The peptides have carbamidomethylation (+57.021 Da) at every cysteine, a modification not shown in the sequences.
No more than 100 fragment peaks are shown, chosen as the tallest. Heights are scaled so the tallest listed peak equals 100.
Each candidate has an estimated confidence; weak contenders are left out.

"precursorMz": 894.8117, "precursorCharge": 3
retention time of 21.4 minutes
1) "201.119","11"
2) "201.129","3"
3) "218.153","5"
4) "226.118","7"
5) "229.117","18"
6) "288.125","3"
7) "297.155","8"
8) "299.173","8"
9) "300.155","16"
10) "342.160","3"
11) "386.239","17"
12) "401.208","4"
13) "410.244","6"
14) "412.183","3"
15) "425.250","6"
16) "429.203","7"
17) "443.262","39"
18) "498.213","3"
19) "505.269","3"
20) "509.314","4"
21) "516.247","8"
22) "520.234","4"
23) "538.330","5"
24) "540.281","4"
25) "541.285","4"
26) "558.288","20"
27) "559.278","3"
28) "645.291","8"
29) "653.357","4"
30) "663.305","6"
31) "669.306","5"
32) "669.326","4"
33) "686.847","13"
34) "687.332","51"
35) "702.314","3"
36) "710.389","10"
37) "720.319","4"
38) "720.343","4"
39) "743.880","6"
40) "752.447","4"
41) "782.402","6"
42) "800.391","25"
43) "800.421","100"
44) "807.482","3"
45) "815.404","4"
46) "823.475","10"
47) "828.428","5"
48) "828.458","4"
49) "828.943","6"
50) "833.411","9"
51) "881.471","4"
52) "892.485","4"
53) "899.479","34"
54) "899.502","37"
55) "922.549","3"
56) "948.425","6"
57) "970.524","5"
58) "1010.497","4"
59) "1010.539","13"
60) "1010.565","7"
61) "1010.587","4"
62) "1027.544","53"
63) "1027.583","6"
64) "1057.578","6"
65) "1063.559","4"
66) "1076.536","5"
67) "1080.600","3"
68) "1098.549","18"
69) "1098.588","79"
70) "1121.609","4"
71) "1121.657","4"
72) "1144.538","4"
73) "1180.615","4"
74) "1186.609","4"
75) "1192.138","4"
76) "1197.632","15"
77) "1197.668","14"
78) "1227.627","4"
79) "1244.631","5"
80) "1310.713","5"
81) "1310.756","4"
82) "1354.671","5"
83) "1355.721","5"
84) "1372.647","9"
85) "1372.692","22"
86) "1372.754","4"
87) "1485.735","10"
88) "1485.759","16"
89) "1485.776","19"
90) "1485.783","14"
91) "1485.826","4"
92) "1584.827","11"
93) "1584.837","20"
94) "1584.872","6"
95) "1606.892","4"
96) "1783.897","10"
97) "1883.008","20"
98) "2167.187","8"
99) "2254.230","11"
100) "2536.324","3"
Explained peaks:
y2 218.153
y4 386.239
y5 443.262
y6 558.288
y7 687.332
y8 800.421
y9 899.479
y10 1027.544
y11 1098.588
y12 1197.632
y13 1310.713
y17 1606.892
y21^2+ 1010.565
y22 2167.187
y23 2254.230
y24^2+ 1192.138
y25^2+ 1227.627
b2 229.117
b3 300.155
b4 429.203
b6 663.305
b7 720.319
b8 833.411
b9 948.425
b10 1076.536
b12 1244.631
b14 1372.692
b14^2+ 686.847
b15 1485.759
b16 1584.827
b17^2+ 828.428
b18 1783.897
b19 1883.008
b26 2536.324
y6-18 540.281
y7-18 669.326
y8-18 782.402
y9-18 881.471
y10-17 1010.497
y10-18^2+ 505.269
y11-17^2+ 541.285
y12-17 1180.615
b5-18 498.213
b6-18 645.291
b7-18 702.314
b8-18 815.404
b14-18 1354.671
int PAG 226.118
int PAGA 297.155
int VAQ 299.173
int PAGAL 410.244
Putative IDs:
  DLAESFGLDKPAGALVAQVLEDGPAAK: near certain, 99%
PTMs: none | Calculated monoisotopic mass: 2681.3912 Da | Mass error: +8.2 ppm | Intensity explained: 66% | Bonds covered: 22 of 26 | Neutral mass: 2681.413 Da

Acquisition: The material is from Pseudomonas syringae. The digestion used trypsin. Mass spectrometer: TripleTOF 5600.